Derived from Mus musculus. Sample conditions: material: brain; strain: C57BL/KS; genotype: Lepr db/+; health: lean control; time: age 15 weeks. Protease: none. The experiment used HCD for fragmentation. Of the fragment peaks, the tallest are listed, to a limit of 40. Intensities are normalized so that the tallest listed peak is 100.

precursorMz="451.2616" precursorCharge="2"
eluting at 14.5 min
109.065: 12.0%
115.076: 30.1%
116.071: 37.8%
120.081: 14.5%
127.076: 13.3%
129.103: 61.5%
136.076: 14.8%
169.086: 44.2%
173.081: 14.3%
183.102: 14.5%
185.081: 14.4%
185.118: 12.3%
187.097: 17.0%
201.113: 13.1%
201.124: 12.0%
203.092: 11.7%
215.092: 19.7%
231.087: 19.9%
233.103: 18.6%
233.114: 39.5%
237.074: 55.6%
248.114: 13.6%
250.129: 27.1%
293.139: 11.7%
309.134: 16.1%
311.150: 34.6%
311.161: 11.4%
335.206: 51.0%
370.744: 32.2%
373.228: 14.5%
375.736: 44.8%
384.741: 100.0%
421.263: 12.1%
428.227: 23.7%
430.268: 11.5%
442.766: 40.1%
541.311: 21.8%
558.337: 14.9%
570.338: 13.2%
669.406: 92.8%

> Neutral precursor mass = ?
900.509 Da; that is (m/z − 1.00728) times 2.

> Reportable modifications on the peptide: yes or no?
None to report.

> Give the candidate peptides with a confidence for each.
VGRDLKVD
Est. probability: 95%

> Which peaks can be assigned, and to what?
y2 (233.114); b4 (428.227); b5 (541.311); b6 (669.406); b6(2+) (335.206); b7(2+) (384.741); b7-H2O(2+) (375.736); a2 (129.103)

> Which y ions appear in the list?
y2.

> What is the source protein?
Leukotriene A-4 hydrolase (Lta4h, P24527), residues 604 to 611.

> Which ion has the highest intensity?
The m/z 384.741 peak is b7(2+), meaning the first 7 residues (VGRDLKV), charge 2+.